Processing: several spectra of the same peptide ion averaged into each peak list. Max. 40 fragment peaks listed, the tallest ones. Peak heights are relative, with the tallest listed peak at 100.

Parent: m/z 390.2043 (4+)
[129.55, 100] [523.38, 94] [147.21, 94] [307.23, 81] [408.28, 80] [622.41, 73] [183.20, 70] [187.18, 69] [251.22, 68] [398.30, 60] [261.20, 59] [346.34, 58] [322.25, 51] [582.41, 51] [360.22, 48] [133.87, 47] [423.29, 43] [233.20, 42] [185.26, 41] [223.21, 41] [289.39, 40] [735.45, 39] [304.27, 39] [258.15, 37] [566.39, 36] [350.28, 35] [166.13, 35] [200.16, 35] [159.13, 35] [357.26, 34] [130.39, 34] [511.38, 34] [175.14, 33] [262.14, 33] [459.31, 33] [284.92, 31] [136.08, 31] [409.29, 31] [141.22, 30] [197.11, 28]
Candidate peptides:
1) NIHHLAHLVDTC[Carbamidomethyl]K (confidence 0.99)
PTMs: carbamidomethylation on C12
Calculated monoisotopic mass: 1556.7882 Da
Bonds covered: 7 of 12
What each peak is:
[129.55, 100][none] [523.38, 94][y4] [147.21, 94][y1] [307.23, 81][y2] [408.28, 80][y3] [622.41, 73][y5] [183.20, 70][b3++] [187.18, 69][none] [251.22, 68][none] [398.30, 60][none] [261.20, 59][none] [346.34, 58][none] [322.25, 51][none] [582.41, 51][none] [360.22, 48][none] [133.87, 47][none] [423.29, 43][none] [233.20, 42][none] [185.26, 41][none] [223.21, 41][none] [289.39, 40][none] [735.45, 39][y6] [304.27, 39][none] [258.15, 37][none] [566.39, 36][none] [350.28, 35][none] [166.13, 35][none] [200.16, 35][a2] [159.13, 35][none] [357.26, 34][none] [130.39, 34][none] [511.38, 34][none] [175.14, 33][none] [262.14, 33][none] [459.31, 33][none] [284.92, 31][none] [136.08, 31][none] [409.29, 31][y3 isotope] [141.22, 30][none] [197.11, 28][none]

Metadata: This sample is of Zea mays origin. The experiment used HCD for fragmentation. The fragment scans are low resolution (about ±0.5 m/z).